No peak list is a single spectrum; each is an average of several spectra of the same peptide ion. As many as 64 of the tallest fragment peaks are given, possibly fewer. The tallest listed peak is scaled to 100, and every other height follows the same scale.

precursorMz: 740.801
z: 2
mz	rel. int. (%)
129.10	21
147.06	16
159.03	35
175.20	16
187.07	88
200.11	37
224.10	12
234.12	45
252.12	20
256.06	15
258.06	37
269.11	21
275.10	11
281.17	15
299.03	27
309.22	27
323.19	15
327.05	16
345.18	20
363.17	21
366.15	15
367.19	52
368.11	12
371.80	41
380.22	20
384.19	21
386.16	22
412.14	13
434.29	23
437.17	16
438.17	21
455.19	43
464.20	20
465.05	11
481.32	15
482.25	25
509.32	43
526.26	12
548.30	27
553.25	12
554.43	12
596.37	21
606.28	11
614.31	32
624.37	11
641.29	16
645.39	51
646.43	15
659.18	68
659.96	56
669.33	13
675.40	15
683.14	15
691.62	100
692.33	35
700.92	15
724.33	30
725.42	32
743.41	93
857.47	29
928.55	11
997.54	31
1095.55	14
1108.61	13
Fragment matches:
  147.06 y1 +K
  234.12 y2 +S
  363.17 y3 +E
  434.29 y4 +A
  548.30 y5 +N
  645.39 y6 +P
  371.80 y7^2 +P
  857.47 y8 +D
  928.55 y9 +A
  1095.55 y10 +S(ph)
  187.07 b2 +DA
  258.06 b3 +A
  386.16 b4 +Q
  553.25 b5 +S(ph)
  624.37 b6 +A
  129.10 y1-H2O
  345.18 y3-H2O
  725.42 y7-NH3
  997.54 y10-H3PO4
  455.19 b5-H3PO4
  526.26 b6-H3PO4
  606.28 b6-H2O
  641.29 b7-H3PO4
  159.03 a2
  691.62 precursor-H3PO4^2
  646.43 y6 iso1
Peptide: DAAQS(ph)ADPPNAESK - 0.99
Mods: phosphorylation on S5
Bond coverage: 12 of 13
Order not shown by the fragments: D1-A2

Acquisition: The analysed material came from Zea mays. Frag. method: HCD. The fragment scans are low resolution (about ±0.5 m/z).